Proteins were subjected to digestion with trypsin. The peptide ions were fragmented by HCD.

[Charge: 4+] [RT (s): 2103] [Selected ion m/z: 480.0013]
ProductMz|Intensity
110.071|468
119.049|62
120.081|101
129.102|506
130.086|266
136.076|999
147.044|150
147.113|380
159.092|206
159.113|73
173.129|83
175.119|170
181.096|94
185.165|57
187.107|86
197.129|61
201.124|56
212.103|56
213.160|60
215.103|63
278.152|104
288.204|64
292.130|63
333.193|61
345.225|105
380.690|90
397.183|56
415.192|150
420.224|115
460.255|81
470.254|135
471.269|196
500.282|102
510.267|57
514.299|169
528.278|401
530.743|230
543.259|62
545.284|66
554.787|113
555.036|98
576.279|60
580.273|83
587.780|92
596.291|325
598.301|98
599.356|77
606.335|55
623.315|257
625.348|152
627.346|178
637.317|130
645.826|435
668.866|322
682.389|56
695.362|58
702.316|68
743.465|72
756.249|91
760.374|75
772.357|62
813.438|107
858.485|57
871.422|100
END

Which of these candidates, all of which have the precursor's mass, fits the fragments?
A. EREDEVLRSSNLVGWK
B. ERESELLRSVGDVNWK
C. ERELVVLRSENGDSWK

C. Matching the b and y ions to the spectrum gives 4 for A, 3 for B and 10 for C.

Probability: 99%
Marked peaks:
mz,ion
129.102,y1-H2O
645.826,y11 2+
528.278,b4
147.113,y1
596.291,y10 2+
130.086,y1-NH3
530.743,y9-H2O 2+
159.092,imm W
627.346,b5
415.192,b3
637.317,y11-NH3 2+
420.224,y3
500.282,a4
587.780,y10-NH3 2+
333.193,y2
695.362,y12 2+
510.267,b4-H2O
397.183,b3-H2O
606.335,b10 2+